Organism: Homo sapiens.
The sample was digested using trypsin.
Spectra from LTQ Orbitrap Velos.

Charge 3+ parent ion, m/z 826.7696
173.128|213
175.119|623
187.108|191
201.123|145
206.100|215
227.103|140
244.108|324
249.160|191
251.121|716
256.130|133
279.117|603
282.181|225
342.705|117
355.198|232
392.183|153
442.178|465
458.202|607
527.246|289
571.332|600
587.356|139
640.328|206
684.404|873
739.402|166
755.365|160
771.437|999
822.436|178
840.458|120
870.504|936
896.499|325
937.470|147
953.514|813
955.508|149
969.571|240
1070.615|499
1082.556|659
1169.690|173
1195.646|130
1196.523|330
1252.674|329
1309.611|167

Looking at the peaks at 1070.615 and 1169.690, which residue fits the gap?
The match is valine (V): gap 99.075, residue mass 99.068.

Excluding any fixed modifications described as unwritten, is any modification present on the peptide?
No modifications to list.

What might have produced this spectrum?
MFYIDPEKGDIVTVVSPALLDR
Assignment confidence: very strong, 99%

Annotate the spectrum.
{"int(VT-CO)": 173.128, "y1": 175.119, "int(VS)": 187.108, "int(VT)": 201.123, "int(PE)": 227.103, "a2": 251.121, "int(SPA)": 256.130, "b2": 279.117, "int(PAL)": 282.181, "y6++": 342.705, "int(PEK)": 355.198, "int(YID)": 392.183, "b3": 442.178, "int(PEKGD)": 527.246, "y5": 587.356, "int(PEKGDI)": 640.328, "y6": 684.404, "b13++": 755.365, "y7": 771.437, "y8": 870.504, "y17-NH3++": 896.499, "b17-H2O++": 937.470, "y18-H2O++": 953.514, "y9": 969.571, "y10": 1070.615, "y11": 1169.690, "b10": 1196.523, "b11": 1309.611}

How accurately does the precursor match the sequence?
m/z (calc) = 826.7698; error = -0.3 ppm.

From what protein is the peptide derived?
Cadherin-13 (CDH13, P55290), residues 298 to 319.

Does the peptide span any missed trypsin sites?
1 missed, following K8.